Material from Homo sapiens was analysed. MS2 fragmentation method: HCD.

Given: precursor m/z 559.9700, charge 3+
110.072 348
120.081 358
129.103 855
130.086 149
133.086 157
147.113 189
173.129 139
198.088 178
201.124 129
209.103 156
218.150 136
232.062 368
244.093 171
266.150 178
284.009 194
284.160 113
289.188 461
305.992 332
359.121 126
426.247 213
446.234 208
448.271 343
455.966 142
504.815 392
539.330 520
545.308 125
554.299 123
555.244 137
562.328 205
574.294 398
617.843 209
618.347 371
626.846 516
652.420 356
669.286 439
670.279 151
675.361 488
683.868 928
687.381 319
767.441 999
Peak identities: y7 (767.441), y12++ (683.868), y1-H2O (129.103), y5 (539.330), y11++ (626.846), y12-NH3++ (675.361), y3 (289.188), y9++ (504.815), y6 (652.420), immonium H (110.072), y8++ (448.271), y4 (426.247), y11-H2O++ (617.843), y10++ (562.328), y1 (147.113), internal-NE (244.093), internal-HA (209.103), b6 (670.279), y1-NH3 (130.086), b5 (555.244), y2 (218.150), y2-NH3 (201.124), internal-NED (359.121), p-NH3+++ (554.299), a3 (284.160)
Best hit: [Gln->pyro-Glu]-QSINEDLKDILHAAK, probability 90%
Mods: cyclisation to pyroglutamate on the N-terminus
Molecular formula: C73H120N20O25
Monoisotopic mass: 1676.8733 Da
Precursor error: +8.8 ppm
Share of listed intensity explained: 68%
Bonds covered: 12 of 14
Protein match: Activating signal cointegrator 1 complex subunit 3 (ASCC3, Q8N3C0)
Precursor neutral mass: 1676.888 Da